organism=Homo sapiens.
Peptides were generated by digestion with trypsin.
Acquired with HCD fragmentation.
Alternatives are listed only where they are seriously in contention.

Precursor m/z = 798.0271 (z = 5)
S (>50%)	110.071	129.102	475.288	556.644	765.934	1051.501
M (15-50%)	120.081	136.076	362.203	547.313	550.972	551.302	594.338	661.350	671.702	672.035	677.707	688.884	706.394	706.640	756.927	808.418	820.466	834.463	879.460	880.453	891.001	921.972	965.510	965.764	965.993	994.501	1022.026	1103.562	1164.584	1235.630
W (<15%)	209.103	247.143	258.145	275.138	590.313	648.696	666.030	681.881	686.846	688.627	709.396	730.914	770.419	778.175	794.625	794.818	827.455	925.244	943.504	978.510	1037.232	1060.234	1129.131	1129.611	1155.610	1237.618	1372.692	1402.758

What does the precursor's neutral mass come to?
3985.099 Da, which is the difference m/z − 1.00728 multiplied by 5.

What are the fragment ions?
362.203: y3 +SQK, 475.288: y4 +L, 590.313: y5 +D, 661.350: y6 +A, 808.418: y7 +F, 879.460: y8 +A, 1051.501: y10 +GD, 1164.584: y11 +L, 1235.630: y12 +A, 1372.692: y13 +H, 686.846: y13^2, 921.972: y17^2, 978.510: y18^2 +L, 1022.026: y19^2 +S, 1103.562: y20^2 +Y, 765.934: b14^2, 834.463: b15^2 +H, 556.644: b15^3, 891.001: b16^2 +L, 594.338: b16^3, 648.696: b17^3 +Y, 677.707: b18^3 +S, 1129.131: b20^2 +LL, 1060.234: b29^3, 129.102: y1-H2O, 258.145: y2-NH3, 275.138: b2-NH3, 756.927: b14-H2O^2, 1402.758: b25-H2O^2, 794.625: p-NH3^5, 209.103: AH internal, 110.071: Imm-H, 120.081: Imm-F, 136.076: Imm-Y

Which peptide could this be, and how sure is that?
KYESVLQLGRALTAHLYSLLQTQHALGDAFADLSQK (confidence 99%)

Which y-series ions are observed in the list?
y3, y4, y5, y6, y7, y8, y10, y11, y12, y13, y17, y18, y19 and y20.